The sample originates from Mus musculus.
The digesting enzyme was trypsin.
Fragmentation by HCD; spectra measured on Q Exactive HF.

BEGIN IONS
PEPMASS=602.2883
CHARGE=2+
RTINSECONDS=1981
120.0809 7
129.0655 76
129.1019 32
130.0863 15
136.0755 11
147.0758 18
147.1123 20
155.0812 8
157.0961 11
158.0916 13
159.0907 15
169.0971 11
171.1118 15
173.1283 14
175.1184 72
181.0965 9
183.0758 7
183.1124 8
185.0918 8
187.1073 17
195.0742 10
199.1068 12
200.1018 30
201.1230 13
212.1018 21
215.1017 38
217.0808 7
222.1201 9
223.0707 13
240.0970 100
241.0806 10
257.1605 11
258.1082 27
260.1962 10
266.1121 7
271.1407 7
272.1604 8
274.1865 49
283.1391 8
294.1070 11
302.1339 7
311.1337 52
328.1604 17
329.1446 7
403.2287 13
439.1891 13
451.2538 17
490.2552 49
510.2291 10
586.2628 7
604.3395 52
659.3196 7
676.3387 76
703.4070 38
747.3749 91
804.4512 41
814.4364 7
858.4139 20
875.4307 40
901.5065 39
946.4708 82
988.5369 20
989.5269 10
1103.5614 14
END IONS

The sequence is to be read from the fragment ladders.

The precursor sits at m/z 602.2883 with charge 2+, so the neutral mass is 1202.562 Da.

y fragments, read from the C-terminus, starting with one water and one proton (19.018):
y1 175.1184: +156.1006 = R
y2 274.1865: +99.0681 = V
y3 403.2287: +129.0422 = E
y4 490.2552: +87.0265 = S
y5 676.3387: +186.0835 = W
y6 747.3749: +71.0362 = A
y7 875.4307: +128.0558 = Q
y8 946.4708: +71.0401 = A
MH+ minus the last y ion: 257.10 = a gap (could be A + W, or C(+57.02) + P, or E + Q, in either order)

b series, N-terminal end first, starting from the mass of a proton (1.007):
b2 258.1082: +257.1009 = a gap (could be A + W, or C(+57.02) + P, or E + Q, in either order)
b3 329.1446: +71.0364 = A

Reading, N- to C-terminus: <257.1009>AQAWSEVR (unresolved stretches are given as masses).

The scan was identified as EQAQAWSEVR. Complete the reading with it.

- EQ: calculated 257.101, observed 257.1009
Peptide mass: 1202.568 Da (calculated).

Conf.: confident
Marked peaks: 175.1184 is y1; 274.1865 is y2; 403.2287 is y3; 490.2552 is y4; 676.3387 is y5; 747.3749 is y6; 875.4307 is y7; 946.4708 is y8; 258.1082 is b2; 329.1446 is b3; 158.0916 is y1-NH3; 257.1605 is y2-NH3; 858.4139 is y7-NH3; 240.0970 is b2-H2O; 241.0806 is b2-NH3; 311.1337 is b3-H2O; 439.1891 is b4-H2O; 510.2291 is b5-H2O; 200.1018 is internal QA; 217.0808 is internal SE; 271.1407 is internal AQA; 328.1604 is internal QAQ; 159.0907 is imm W